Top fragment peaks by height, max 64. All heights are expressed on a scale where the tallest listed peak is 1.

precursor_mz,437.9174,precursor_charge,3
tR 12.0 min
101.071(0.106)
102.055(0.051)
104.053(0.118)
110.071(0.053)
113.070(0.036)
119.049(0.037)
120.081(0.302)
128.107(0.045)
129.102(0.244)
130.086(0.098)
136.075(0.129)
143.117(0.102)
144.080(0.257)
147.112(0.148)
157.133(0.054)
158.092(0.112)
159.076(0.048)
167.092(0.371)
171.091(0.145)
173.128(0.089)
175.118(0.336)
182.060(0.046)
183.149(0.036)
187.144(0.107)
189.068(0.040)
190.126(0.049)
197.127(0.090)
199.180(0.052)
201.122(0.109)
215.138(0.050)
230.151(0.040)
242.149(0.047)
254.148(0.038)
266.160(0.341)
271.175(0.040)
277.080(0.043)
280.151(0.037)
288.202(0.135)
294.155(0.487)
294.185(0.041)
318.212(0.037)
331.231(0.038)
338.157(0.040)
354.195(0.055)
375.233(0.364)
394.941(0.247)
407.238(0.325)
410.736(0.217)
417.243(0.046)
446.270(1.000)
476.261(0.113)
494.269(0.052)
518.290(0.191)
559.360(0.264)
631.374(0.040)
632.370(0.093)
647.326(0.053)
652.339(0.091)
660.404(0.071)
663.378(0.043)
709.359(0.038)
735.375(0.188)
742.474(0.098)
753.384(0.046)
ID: H(+57.02)VISTGTLASLR (prob. 0.40) / (+57.02)-HVISTGTLASLR (prob. 0.35) / none of these (prob. 0.25)
Neutral mass: 1310.730 Da
Peak labels for the first candidate: 175.118 y1+ | 288.202 y2+ | 375.233 y3+ | 446.270 y4+ | 660.404 y6+ | 294.155 b2+ | 407.238 b3+ | 494.269 b4+ | 652.339 b6+ | 753.384 b7+ | 158.092 y1-NH3+ | 271.175 y2-NH3+ | 476.261 b4-H2O+ | 735.375 b7-H2O+ | 167.092 a1+ | 266.160 a2+ | 159.076 int TG | 173.128 int IS-CO | 187.144 int TL-CO | 197.127 int TL-H2O | 201.122 int IS | 215.138 int TL | 110.071 imm(H)

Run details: Species in the dataset: Dictyostelium discoideum and Salmonella enterica subsp. enterica serovar Typhimurium str. 14028S. The digestion used trypsin. Mass spectrometer: Q Exactive. Fragmentation method: HCD.